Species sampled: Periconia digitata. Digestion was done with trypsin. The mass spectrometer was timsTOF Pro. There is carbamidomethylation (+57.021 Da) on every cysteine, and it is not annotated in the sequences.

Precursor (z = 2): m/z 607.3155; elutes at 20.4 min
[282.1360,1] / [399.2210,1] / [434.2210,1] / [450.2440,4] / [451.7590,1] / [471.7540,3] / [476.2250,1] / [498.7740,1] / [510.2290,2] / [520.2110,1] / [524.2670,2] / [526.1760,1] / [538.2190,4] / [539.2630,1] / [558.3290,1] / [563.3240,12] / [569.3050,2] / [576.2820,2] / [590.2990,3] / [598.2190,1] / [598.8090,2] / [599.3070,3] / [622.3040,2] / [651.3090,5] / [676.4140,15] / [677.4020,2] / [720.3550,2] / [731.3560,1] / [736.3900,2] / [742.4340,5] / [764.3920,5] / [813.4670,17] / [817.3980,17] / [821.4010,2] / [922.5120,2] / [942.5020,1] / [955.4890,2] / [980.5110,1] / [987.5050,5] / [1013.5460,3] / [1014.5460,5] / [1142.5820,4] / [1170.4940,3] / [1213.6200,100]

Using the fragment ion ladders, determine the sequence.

With a charge of 2+, the precursor at m/z 607.3155 amounts to 1212.616 Da as a neutral molecule.

y-ion series, C-terminus onward, starting at 19.018 (water plus a proton):
y? 450.2440: +431.2262 = an unresolved gap
y? 563.3240: +113.0800 = L/I
y? 676.4140: +113.0900 = L/I
y? 813.4670: +137.0530 = H
y? 942.5020: +129.0350 = E
y? 1013.5460: +71.0440 = A
y? 1142.5820: +129.0360 = E
The last y ion falls 71.04 short of MH+, which corresponds to A

The b-ion series, read from the N-terminus, with a start of 1.007 (one proton):
b? 538.2190: +537.2117 = an unresolved gap
b? 651.3090: +113.0900 = L/I
b? 764.3920: +113.0830 = L/I
b? 821.4010: +57.0090 = G
From the last b ion to the whole peptide (MH+, less water): 374.21 = an unresolved gap

Sequence with mass gaps: AEAEHLLG<gap 374.21>. Leu and Ile weigh the same, so both are written L.

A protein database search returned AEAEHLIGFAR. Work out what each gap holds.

FAR accounts for the 374.21 gap (calc. 374.207).
Peptide mass: 1212.625 Da (calculated).

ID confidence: secure, 99%
Peak annotations:
m/z 450.2440: y4
m/z 471.7540: y8^2
m/z 498.7740: y9-NH3^2
m/z 510.2290: a5
m/z 520.2110: b5-H2O
m/z 538.2190: b5
m/z 563.3240: y5
m/z 598.8090: prec-NH3^2
m/z 651.3090: b6
m/z 676.4140: y6
m/z 736.3900: a7
m/z 764.3920: b7
m/z 813.4670: y7
m/z 821.4010: b8
m/z 942.5020: y8
m/z 1013.5460: y9
m/z 1142.5820: y10
m/z 1213.6200: prec